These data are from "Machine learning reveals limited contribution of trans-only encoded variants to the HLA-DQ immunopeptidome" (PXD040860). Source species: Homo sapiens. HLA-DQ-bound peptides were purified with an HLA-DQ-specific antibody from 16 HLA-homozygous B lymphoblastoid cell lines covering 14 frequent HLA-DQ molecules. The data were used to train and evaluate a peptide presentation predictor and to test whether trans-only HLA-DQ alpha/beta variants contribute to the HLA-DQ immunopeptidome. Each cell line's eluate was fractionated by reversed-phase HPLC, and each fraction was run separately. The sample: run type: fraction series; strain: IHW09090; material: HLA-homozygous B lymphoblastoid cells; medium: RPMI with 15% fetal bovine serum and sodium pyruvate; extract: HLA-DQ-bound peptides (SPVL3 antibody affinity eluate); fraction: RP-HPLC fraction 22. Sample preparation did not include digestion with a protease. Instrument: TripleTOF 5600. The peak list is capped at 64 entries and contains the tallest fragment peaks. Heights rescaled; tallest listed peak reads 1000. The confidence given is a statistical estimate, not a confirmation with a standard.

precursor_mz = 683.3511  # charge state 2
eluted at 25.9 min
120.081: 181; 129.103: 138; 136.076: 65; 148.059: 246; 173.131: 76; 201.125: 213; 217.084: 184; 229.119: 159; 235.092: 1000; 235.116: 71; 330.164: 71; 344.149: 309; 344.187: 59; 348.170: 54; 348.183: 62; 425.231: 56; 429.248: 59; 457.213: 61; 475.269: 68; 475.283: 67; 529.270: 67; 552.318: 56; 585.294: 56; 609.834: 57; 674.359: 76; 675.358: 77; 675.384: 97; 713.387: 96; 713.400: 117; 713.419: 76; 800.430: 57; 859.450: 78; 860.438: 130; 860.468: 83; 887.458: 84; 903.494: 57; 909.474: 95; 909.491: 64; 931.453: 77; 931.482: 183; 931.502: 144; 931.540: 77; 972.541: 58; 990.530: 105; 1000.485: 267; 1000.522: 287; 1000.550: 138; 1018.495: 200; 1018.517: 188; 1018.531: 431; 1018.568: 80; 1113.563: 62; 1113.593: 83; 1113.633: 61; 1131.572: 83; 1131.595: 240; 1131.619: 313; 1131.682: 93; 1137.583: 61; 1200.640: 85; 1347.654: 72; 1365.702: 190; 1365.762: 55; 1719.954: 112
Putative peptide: LDDLKGAFASLSE
Match confidence: 99%
Competing matches: nothing close
PTMs: none; Molecular formula: C60H96N14O22; Precursor mass error: +3.9 ppm; Cleavages seen: 9 of 12; Source protein: Hemoglobin fetal subunit beta (P02081); Residues whose order the peaks leave open: L1-D2, K5-A7
Fragment ions: imm. F 120.081; y_1 148.059; a_2 201.125; y_2-H2O 217.084; b_2 229.119; y_2 235.092; y_3-H2O 330.164; b_3 344.149; y_3 348.183; b_12 2+ 609.834; b_7 713.387; b_8 860.438; a_9 903.494; y_9 909.474; b_9 931.482; a_10 990.530; b_10-H2O 1000.522; b_10 1018.517; b_11-H2O 1113.593; b_11 1131.595; y_11 1137.583; b_12-H2O 1200.640; prec 1365.702